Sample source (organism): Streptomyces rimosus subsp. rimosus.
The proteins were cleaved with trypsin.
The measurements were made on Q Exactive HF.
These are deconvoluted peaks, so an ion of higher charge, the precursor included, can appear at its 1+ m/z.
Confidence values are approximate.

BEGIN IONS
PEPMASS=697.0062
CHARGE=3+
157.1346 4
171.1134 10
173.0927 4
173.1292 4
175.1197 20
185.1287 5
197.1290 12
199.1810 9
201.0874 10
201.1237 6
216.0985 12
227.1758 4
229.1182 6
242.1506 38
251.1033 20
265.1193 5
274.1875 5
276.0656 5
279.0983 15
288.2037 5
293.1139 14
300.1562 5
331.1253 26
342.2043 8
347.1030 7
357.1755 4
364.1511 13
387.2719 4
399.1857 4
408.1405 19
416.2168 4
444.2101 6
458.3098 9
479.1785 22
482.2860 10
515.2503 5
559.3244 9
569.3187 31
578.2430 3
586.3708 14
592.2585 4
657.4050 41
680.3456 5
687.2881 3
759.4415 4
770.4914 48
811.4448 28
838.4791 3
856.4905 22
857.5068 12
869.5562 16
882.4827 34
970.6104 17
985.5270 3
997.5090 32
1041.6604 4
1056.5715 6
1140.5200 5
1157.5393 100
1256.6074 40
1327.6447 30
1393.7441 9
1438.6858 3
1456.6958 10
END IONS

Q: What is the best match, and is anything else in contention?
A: {"GALLDYEAVC(cam)DALESGHLR": "confident, 99%"}

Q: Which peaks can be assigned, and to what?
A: AL-CO internal at 157.1346; AV internal at 171.1134; EA-CO internal at 173.0927; y1 at 175.1197; AL internal at 185.1287; LL-CO internal at 199.1810; EA internal at 201.0874; LD-CO internal at 201.1237; LL internal at 227.1758; LD internal at 229.1182; b3 at 242.1506; DY-CO internal at 251.1033; YE-CO internal at 265.1193; C(cam)D internal at 276.0656; DY internal at 279.0983; y2 at 288.2037; YE internal at 293.1139; EAV internal at 300.1562; LLD internal at 342.2043; C(cam)DA internal at 347.1030; YEA internal at 364.1511; DYE internal at 408.1405; DYEA internal at 479.1785; y4 at 482.2860; y5 at 569.3187; y6-H2O at 680.3456; y7 at 811.4448; y8 at 882.4827; y9 at 997.5090; y10-NH3 at 1140.5200; y10 at 1157.5393; y11 at 1256.6074; y12 at 1327.6447; y13-H2O at 1438.6858; y13 at 1456.6958